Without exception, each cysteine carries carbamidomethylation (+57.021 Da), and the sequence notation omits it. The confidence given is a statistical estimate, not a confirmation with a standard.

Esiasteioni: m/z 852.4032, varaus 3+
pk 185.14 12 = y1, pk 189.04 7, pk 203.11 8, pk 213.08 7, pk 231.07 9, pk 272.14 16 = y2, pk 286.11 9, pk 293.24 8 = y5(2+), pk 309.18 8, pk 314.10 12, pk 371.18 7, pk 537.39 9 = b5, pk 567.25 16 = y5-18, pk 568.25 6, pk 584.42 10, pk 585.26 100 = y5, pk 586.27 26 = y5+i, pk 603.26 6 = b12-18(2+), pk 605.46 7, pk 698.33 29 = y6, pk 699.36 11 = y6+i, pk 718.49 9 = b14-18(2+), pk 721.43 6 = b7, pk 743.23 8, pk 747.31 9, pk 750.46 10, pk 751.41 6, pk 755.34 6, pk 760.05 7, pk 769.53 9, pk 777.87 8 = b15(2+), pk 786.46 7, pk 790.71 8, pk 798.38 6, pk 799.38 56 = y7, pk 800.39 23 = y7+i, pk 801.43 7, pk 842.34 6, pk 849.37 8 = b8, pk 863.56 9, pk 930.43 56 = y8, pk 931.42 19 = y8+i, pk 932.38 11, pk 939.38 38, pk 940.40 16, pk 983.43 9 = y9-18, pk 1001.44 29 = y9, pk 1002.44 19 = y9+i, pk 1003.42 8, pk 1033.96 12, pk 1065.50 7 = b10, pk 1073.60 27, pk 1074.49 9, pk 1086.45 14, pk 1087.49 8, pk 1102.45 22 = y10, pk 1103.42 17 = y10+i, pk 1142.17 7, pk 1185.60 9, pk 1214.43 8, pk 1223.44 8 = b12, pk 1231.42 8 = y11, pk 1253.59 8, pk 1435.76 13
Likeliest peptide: IK(+8.01)DDGPSQSESATETAMTLPSESR(+10.01)
Conf.: near certain
Alternatives: none in contention
Modifications: a heavy SILAC label on K2 and a heavy SILAC label on R24
Theoretical neutral mass: 2554.1824 Da
Precursor mass error: +2.1 ppm
Backbone bonds with an ion: 14 of 23
Protein's organism: Homo sapiens

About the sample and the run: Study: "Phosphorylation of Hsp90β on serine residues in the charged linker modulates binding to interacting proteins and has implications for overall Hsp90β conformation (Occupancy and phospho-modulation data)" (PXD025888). The sample was taken from Homo sapiens. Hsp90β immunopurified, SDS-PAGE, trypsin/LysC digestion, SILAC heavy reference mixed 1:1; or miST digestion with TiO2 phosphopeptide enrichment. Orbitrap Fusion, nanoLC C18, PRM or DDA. The instrument was Orbitrap Fusion. Fragments were measured at unit resolution, so match them within 0.5 m/z.